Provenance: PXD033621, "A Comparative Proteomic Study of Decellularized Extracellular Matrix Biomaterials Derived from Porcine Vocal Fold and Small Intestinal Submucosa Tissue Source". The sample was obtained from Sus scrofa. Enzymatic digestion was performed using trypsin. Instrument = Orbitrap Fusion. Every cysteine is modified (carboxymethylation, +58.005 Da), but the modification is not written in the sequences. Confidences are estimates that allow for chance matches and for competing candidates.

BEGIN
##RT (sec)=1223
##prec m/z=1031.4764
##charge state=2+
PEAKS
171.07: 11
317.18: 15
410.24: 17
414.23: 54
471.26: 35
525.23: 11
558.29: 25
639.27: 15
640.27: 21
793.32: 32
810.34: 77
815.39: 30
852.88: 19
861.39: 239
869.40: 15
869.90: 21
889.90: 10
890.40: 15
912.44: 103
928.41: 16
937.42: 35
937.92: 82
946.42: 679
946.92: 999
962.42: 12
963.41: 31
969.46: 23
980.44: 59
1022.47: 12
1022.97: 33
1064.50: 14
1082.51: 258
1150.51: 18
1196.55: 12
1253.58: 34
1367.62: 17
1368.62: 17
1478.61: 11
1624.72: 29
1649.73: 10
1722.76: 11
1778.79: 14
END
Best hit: GLP(ox)GPP(ox)GSNGNP(ox)GPP(ox)GSSGPP(ox)GK 0.75; alternatively another sequence or form 0.25
Peak assignments: 171.07 int P(ox)G | 317.18 y3 | 414.23 y4 | 471.26 y5 | 525.23 int P(ox)GPP(ox)GS | 558.29 y6 | 815.39 y9 | 852.88 y19-NH3^2 | 861.39 y19^2 | 889.90 y20^2 | 890.40 y20^2+i | 912.44 y10 | 937.42 y21-H2O^2 | 937.92 y21-NH3^2 | 946.42 y21^2 | 946.92 y21^2+i | 963.41 b11-NH3 | 969.46 y11 | 980.44 b11 | 1022.47 precursor-H2O^2 | 1022.97 precursor-NH3^2 | 1064.50 y12-H2O | 1082.51 y12 | 1150.51 b13 | 1196.55 y13 | 1253.58 y14 | 1367.62 y15 | 1368.62 y15+i | 1624.72 y18 | 1778.79 y20